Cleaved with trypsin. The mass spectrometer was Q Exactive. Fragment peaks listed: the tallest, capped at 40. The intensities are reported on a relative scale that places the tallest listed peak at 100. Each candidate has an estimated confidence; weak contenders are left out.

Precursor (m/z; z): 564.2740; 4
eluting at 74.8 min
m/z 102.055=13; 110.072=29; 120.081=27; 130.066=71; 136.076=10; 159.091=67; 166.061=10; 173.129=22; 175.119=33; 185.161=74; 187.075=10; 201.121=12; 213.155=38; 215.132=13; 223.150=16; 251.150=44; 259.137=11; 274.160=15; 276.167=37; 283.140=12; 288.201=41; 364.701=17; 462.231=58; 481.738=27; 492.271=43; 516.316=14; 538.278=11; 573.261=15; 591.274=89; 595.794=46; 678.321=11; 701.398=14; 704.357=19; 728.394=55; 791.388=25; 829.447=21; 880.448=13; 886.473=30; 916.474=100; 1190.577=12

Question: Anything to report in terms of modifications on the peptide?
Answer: No modification to report.

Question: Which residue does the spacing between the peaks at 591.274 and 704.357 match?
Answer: The separation is 113.083, consistent with leucine or isoleucine (L/I) at residue mass 113.084.

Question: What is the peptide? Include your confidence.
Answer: LHKPENQDIDWSSIEGETR
Certainty: secure, 99%

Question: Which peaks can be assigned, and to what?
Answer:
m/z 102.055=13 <immonium E>; 110.072=29 <immonium H>; 120.081=27 <?>; 130.066=71 <?>; 136.076=10 <?>; 159.091=67 <immonium W>; 166.061=10 <?>; 173.129=22 <?>; 175.119=33 <y1>; 185.161=74 <?>; 187.075=10 <?>; 201.121=12 <?>; 213.155=38 <?>; 215.132=13 <?>; 223.150=16 <?>; 251.150=44 <b2>; 259.137=11 <y2-NH3>; 274.160=15 <?>; 276.167=37 <y2>; 283.140=12 <?>; 288.201=41 <?>; 364.701=17 <?>; 462.231=58 <y4>; 481.738=27 <b8^2+>; 492.271=43 <?>; 516.316=14 <?>; 538.278=11 <b9^2+>; 573.261=15 <y5-H2O>; 591.274=89 <y5>; 595.794=46 <b10^2+>; 678.321=11 <?>; 701.398=14 <?>; 704.357=19 <y6>; 728.394=55 <?>; 791.388=25 <y7>; 829.447=21 <?>; 880.448=13 <?>; 886.473=30 <?>; 916.474=100 <?>; 1190.577=12 <b10>